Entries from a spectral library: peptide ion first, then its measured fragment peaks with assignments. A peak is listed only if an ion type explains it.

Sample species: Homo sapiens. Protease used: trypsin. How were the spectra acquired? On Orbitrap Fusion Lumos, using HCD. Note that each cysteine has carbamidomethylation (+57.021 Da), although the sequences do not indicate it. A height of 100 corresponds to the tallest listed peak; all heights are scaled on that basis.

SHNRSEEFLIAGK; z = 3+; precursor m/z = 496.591
110.071,5 immonium H
120.081,100 immonium F
129.102,24 y1-H2O
130.086,5 y1-NH3
147.113,10 y1
186.124,2 y2-H2O
204.134,7 y2
225.098,6 b2
275.171,5 y3
388.255,3 y4
420.683,7 b7²⁺
467.580,6 y12³⁺
494.216,11 b8²⁺
501.340,3 y5
550.758,7 b9²⁺
607.302,3 b10²⁺
632.337,13 y11²⁺
840.359,5 b7
987.423,2 b8
1100.508,5 b9
Posterior probability: 0.99